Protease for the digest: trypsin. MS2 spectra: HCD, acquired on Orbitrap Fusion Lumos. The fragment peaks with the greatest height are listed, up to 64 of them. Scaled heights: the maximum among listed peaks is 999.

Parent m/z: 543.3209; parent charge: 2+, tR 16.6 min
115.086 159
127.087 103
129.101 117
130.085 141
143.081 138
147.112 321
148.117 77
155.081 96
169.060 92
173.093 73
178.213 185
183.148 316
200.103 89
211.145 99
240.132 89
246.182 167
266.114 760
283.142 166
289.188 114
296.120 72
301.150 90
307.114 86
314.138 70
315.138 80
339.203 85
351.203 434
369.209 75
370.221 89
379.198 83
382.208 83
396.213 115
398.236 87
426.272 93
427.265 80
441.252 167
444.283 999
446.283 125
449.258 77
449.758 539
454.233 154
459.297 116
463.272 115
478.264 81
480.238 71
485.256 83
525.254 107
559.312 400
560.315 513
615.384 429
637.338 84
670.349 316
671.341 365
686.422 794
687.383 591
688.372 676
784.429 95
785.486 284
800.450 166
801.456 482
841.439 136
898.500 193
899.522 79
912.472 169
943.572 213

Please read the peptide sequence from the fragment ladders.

The precursor sits at m/z 543.3209 with charge 2+, so the neutral mass is 1084.627 Da.

Stepping through the y ions from the C-terminus, beginning from water plus a proton (19.018):
y1 147.112: +128.094 = K
y3 289.188: +142.076 = a gap consistent with A + A
y5 459.297: +170.109 = a gap that could be A + V, or G + L/I
y? 615.384: +156.087 = a gap that could be R, or G + V
y? 686.422: +71.038 = A
y? 785.486: +99.064 = V
y? 943.572: +158.086 = a gap that could be A + S, or G + T
Subtract the last y ion from the whole peptide (MH+): 142.06 = a gap consistent with A + A

Starting from a proton (1.007), the b series reads from the N-terminus:
b2 143.081: +142.074 = a gap consistent with A + A
b3 200.103: +57.022 = G
b4 301.150: +101.047 = T

Sequence with mass gaps: {142.074}GTVA{156.087}{170.109}{142.076}K.

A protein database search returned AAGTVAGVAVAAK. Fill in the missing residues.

AA accounts for the 142.074 gap (calc. 142.074).
GV accounts for the 156.087 gap (calc. 156.090).
AV accounts for the 170.109 gap (calc. 170.106).
AA accounts for the 142.076 gap (calc. 142.074).
Calculated mass 1084.624 Da; observed 1084.627 Da.

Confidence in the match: almost certain
Peak identities:
- 147.112: y1
- 289.188: y3
- 459.297: y5
- 615.384: y7
- 686.422: y8
- 785.486: y9
- 943.572: y11
- 143.081: b2
- 200.103: b3
- 301.150: b4
- 129.101: y1-H2O
- 130.085: y1-NH3
- 463.272: y11-H2O^2
- 283.142: b4-H2O
- 382.208: b5-H2O
- 115.086: a2
- 148.117: y1+i